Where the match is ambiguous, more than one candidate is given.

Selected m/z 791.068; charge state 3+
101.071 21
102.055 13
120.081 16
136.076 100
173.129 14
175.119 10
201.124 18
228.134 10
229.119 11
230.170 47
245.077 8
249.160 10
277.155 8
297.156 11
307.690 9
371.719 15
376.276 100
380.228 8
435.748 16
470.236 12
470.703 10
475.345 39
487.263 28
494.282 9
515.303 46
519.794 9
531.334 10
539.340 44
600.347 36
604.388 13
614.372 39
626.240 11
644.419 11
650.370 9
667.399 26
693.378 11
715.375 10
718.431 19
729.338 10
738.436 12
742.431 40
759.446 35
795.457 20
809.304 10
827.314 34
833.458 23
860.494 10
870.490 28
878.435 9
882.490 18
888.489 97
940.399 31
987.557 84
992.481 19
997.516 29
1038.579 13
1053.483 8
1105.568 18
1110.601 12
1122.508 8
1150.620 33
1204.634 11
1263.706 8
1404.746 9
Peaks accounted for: 376.276 y1; 230.170 whole tag; 475.345 y2; 827.314 b5; 940.399 b6; 833.458 y5; 718.431 y4; 604.388 y3; 102.055 imm(E); 626.240 b3; 809.304 b5-H2O; 729.338 b5-H3PO4; 1053.483 b7; 1122.508 b8-H2O
Best hit: [+229.1629]-NS[+79.9663]DSNLLSLDGLDNEVK[+229.1629]
ID confidence: 95%
Chemical formula: C91[13C]8H166N23[15N]2O39P
Matched intensity: 25%
Cleavages seen: 9 of 16
Species: Rattus norvegicus
Neutral mass: 2370.182 Da
Residues whose order the peaks leave open: N1-D3, S4-N5, S8-L12

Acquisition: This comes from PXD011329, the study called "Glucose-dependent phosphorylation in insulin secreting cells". In terms of species, the sample is from Rattus norvegicus. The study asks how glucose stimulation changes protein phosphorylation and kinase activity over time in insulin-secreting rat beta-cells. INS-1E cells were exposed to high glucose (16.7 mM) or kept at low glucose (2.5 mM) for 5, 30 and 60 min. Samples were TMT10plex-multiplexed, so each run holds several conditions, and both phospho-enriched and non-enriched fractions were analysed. Experimental condition: strain: INS-1E; material: cell lysate; medium: Krebs-Ringer bicarbonate HEPES buffer; extract: TiO2 phosphopeptide-enriched; multiplexed conditions: high glucose 16.7 mM and low glucose 2.5 mM at 5, 30 and 60 min. Enzyme used for proteolysis: trypsin. These spectra were measured on LTQ Orbitrap Elite.